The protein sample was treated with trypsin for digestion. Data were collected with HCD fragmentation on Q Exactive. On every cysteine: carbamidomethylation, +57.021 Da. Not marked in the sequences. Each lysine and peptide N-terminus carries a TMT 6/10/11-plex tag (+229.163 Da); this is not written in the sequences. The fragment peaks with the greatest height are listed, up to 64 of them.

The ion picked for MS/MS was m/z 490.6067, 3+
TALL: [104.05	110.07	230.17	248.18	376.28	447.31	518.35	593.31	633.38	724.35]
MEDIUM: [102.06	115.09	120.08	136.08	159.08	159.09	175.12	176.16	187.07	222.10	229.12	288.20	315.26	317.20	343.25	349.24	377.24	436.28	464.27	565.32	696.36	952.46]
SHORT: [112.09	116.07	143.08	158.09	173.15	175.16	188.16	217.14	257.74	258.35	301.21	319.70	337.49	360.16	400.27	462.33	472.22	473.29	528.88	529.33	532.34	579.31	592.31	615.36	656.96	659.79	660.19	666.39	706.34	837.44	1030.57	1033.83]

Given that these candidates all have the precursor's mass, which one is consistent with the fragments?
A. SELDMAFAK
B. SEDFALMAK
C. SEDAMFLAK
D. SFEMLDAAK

Which one? D, SFEMLDAAK. b and y ions matched to peaks: 3 for A, 3 for B, 3 for C and 10 for D.

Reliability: confident, 99%
Labelled peaks: 376.28 y1, 447.31 y2, 518.35 y3, 633.38 y4, 317.20 b1, 464.27 b2, 593.31 b3, 724.35 b4, 837.44 b5, 952.46 b6, 615.36 y4-H2O, 706.34 b4-H2O, 436.28 a2, 565.32 a3, 696.36 a4, 115.09 int. AA-CO, 143.08 int. AA, 159.08 int. DA-CO, 187.07 int. DA, 229.12 int. LD, 360.16 int. MLD, 102.06 imm E, 104.05 imm M, 120.08 imm F, 230.17 tag ion